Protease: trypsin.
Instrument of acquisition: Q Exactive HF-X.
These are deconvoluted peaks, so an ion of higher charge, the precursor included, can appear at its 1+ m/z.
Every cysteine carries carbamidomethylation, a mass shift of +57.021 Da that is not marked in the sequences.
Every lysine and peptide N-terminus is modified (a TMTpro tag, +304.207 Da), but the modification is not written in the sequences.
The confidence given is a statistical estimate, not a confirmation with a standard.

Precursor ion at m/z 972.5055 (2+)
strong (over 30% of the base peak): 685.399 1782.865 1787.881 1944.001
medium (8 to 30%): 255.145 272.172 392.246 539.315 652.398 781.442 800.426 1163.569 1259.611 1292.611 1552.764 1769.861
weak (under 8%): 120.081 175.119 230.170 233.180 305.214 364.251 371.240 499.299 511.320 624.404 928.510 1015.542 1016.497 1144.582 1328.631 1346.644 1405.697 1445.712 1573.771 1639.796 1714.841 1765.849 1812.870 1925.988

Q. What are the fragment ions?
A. 175.119 [y1 +R], 272.172 [y2 +P], 371.240 [y3 +V], 499.299 [y4 +Q], 685.399 [y6 +SV], 800.426 [y7 +D], 1016.497 [y9 +SE], 1163.569 [y10 +F], 1292.611 [y11 +E], 1405.697 [y12 +L], 1552.764 [y13 +F], 392.246 [b1 +S], 539.315 [b2 +F], 652.398 [b3 +L], 781.442 [b4 +E], 928.510 [b5 +F], 1015.542 [b6 +S], 1144.582 [b7 +E], 1259.611 [b8 +D], 1346.644 [b9 +S], 1445.712 [b10 +V], 1573.771 [b11 +Q], 255.145 [y2-NH3], 1328.631 [b9-H2O], 364.251 [a1], 511.320 [a2], 624.404 [a3], 1944.001 [prec], 120.081 [imm(F)], 305.214 [cleaved tag]

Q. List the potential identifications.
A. SFLEFSEDSVQVPR
Chance of being right: 0.99

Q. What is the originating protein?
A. Fragile X mental retardation syndrome-related protein 2 (FXR2, A0A9F5MZQ2), residues 192 to 205.

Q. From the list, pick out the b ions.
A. b1, b2, b3, b4, b5, b6, b7, b8, b9, b10 and b11.

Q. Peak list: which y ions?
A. y1, y2, y3, y4, y6, y7, y9, y10, y11, y12 and y13.